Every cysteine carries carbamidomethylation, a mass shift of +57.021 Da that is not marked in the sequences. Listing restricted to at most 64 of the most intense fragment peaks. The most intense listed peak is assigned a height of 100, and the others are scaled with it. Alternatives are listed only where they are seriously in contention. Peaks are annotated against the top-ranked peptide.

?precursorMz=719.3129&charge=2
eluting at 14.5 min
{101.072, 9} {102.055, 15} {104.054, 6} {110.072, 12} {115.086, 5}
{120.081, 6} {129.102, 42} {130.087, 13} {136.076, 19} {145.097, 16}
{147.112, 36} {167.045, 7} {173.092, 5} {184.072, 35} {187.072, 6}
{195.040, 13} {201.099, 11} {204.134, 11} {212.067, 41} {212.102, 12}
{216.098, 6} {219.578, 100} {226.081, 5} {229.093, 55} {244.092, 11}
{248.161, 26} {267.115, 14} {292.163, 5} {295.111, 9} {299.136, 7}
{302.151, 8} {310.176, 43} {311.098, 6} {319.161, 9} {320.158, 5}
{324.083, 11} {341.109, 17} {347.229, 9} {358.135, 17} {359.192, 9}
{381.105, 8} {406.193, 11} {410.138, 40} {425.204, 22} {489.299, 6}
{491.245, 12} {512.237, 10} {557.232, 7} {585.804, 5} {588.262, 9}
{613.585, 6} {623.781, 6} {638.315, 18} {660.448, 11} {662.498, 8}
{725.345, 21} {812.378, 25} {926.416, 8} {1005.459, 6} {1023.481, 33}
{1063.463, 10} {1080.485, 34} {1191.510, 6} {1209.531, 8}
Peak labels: 147.112 is y1 | 248.161 is y2 | 491.245 is y4 | 638.315 is y5 | 725.345 is y6 | 812.378 is y7 | 926.416 is y8 | 1023.481 is y9 | 512.237 is y9 2+ | 1080.485 is y10 | 1209.531 is y11 | 229.093 is b2 | 358.135 is b3 | 129.102 is y1-H2O | 130.087 is y1-NH3 | 359.192 is y3-H2O | 1005.459 is y9-H2O | 1063.463 is y10-NH3 | 212.067 is b2-NH3 | 341.109 is b3-NH3 | 201.099 is a2 | 187.072 is int(EG) | 212.102 is int(PN) | 216.098 is int(NE-CO) | 226.081 is int(NE-H2O) | 244.092 is int(NE) | 299.136 is int(PNS) | 102.055 is imm. E | 120.081 is imm. F
Possible identities:
#1 NNEGPNSSFNETK: 0.99
Mods: none; Calculated mass: 1436.6168 Da; Mass error: -3.9 ppm; Explained intensity: 51%; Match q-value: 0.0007; Source protein: Erythrocyte membrane-associated antigen (PF3D7_0703500, Q8IC35); Residues: 238-250; Order not shown by the fragments: N10-E11

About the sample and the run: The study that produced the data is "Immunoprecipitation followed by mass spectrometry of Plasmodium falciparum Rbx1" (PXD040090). Origin (species): Plasmodium falciparum 3D7. Enzyme: trypsin. Fragment spectra were generated by HCD and measured on Q Exactive HF.